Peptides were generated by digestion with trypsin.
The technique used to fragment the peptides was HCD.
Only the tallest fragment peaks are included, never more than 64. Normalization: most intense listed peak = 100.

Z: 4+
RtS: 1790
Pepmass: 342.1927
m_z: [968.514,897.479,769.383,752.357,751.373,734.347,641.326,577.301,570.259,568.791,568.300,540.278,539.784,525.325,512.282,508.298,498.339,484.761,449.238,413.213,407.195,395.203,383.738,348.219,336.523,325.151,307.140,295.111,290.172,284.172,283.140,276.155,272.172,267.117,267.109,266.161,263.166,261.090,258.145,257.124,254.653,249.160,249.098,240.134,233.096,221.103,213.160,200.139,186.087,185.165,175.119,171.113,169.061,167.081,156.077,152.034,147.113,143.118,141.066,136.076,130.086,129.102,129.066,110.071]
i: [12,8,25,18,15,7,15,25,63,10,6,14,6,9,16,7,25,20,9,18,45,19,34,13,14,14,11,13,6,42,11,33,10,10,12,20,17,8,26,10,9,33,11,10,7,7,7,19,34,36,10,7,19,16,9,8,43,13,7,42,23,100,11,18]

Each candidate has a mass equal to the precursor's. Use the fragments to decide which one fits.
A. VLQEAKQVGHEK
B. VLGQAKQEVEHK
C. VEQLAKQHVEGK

B.

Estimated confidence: confident, 99%
Labelled peaks: 129.102 y1-H2O+ | 147.113 y1+ | 284.172 y2+ | 185.165 a2+ | 577.301 y10++ | 769.383 y6+ | 130.086 y1-NH3+ | 266.161 y2-H2O+ | 484.761 y8++ | 395.203 y3-H2O+ | 413.213 y3+ | 110.071 imm(H) | 752.357 y6-NH3+ | 512.282 y4+ | 751.373 y6-H2O+ | 641.326 y5+ | 540.278 y9-NH3++ | 968.514 y8+ | 568.791 y10-NH3++ | 257.124 int(GQA) | 449.238 y7++ | 897.479 y7+ | 213.160 b2+ | 568.300 y10-H2O++ | 539.784 y9-H2O++